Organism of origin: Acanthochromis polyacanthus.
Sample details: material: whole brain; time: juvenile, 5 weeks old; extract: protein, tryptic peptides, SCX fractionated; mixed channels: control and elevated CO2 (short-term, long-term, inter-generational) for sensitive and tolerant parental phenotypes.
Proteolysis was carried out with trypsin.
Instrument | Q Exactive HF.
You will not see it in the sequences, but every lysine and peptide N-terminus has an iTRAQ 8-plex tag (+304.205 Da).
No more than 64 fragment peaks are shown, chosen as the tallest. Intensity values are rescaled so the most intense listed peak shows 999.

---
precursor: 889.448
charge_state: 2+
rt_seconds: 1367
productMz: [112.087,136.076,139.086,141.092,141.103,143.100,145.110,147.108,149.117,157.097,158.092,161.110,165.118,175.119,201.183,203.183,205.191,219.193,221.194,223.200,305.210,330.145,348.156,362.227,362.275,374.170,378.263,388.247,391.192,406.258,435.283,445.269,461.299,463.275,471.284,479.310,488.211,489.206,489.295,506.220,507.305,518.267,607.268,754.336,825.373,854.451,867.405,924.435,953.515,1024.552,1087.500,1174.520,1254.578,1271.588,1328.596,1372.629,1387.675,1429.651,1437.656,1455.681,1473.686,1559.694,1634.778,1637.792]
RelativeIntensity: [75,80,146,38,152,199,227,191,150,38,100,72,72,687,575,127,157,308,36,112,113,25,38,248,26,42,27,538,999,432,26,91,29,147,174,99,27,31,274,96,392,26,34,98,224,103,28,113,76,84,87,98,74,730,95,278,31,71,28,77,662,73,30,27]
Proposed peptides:
1. TTPSYVAFTDSER	99%
Intensity explained: 52%; Bond coverage: 11 of 12; Neutral mass: 1776.881 Da
Peak assignments:
immonium R-NH3 112.087
immonium Y 136.076
y1-NH3 158.092
y1 175.119
intact tag 305.210
int(PSY-H2O) 330.145
int(PSY) 348.156
y3-NH3 374.170
a1 378.263
y3 391.192
b1 406.258
a2 479.310
y4-H2O 488.211
b2-H2O 489.295
y4 506.220
b2 507.305
y5 607.268
y6 754.336
y7 825.373
b5 854.451
y8 924.435
b6 953.515
b7 1024.552
y9 1087.500
y10 1174.520
y11-NH3 1254.578
y11 1271.588
y12 1372.629